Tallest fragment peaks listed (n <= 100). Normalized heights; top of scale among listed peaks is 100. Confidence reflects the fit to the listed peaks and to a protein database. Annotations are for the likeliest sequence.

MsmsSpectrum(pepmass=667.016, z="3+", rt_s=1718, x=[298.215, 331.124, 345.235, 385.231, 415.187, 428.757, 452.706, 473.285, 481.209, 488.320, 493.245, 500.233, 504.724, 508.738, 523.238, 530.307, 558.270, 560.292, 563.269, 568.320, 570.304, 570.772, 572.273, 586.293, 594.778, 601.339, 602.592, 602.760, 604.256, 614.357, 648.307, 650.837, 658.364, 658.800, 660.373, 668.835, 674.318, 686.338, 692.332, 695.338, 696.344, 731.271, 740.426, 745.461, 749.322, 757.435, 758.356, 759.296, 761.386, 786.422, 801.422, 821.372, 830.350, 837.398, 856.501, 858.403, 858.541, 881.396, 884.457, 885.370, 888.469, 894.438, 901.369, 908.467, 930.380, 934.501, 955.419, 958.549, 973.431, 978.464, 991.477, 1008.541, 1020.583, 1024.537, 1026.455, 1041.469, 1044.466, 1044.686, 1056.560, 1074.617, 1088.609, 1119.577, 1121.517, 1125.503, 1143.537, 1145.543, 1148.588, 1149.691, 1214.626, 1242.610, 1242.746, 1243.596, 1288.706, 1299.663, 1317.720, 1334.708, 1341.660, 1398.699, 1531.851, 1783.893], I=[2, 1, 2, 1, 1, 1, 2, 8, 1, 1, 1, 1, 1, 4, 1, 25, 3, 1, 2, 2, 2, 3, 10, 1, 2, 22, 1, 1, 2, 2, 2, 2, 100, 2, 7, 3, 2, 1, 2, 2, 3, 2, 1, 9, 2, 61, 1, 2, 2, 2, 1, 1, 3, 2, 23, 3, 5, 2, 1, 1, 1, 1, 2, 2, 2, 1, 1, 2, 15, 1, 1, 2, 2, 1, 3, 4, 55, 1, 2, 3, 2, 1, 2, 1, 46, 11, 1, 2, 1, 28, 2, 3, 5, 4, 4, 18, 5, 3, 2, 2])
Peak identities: 473.29: y5, 530.31: y6 +G, 601.34: y7 +A, 658.36: y8 +G, 757.44: y9 +V, 856.50: y10 +V, 428.76: y10^2, 695.34: b6, 858.40: b7 +Y, 973.43: b8 +D, 1044.47: b9 +A, 1143.54: b10 +V, 572.27: b10^2, 1242.61: b11 +V, 1341.66: b12 +V, 1398.70: b13 +G, 955.42: b8-H2O, 1026.46: b9-H2O, 563.27: b10-H2O^2, 298.22: internal VVV, 481.21: internal VDHE
Top candidate: TIVDHEYDAVVVGAGGAGLR
Certainty: 0.99
Modified residues: none
Elemental formula: C87H139N25O29
Calculated mass: 1998.0171 Da
Intensity explained: 68%
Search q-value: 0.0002
Order not fixed by the main ion series: T1-E6, G16-R20

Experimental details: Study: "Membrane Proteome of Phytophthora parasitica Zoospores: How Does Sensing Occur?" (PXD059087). The sample was sourced from Phytophthora nicotianae. For digestion, trypsin was used. The instrument in this experiment was timsTOF Pro.